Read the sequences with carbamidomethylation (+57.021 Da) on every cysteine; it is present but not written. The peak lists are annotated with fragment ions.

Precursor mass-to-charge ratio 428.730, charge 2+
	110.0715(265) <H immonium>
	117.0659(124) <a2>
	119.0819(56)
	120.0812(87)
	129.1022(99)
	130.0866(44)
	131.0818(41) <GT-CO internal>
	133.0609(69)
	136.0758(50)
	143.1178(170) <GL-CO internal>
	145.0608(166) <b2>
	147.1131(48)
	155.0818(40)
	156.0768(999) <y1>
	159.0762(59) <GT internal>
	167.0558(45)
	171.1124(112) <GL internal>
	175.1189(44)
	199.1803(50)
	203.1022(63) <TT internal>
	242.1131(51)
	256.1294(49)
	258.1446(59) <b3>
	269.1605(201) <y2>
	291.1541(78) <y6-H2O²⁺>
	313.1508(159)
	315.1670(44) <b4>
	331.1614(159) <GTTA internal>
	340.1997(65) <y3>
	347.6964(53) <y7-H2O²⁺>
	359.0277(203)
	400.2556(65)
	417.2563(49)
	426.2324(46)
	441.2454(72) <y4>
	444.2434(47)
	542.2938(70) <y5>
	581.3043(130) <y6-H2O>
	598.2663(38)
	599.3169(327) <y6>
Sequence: SGLGTTAIH
Conf.: 99%
Modified residues: none
Molecular formula: C36H61N11O13
Calculated mass: 855.4450 Da
Matched intensity: 71%
Cleavages seen: 7 of 8
Termini: one end was not made by the enzyme
Residues the ladder does not order: S1-G2

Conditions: Peptides were produced with trypsin as the protease. Run on Q Exactive HF, fragmented with HCD.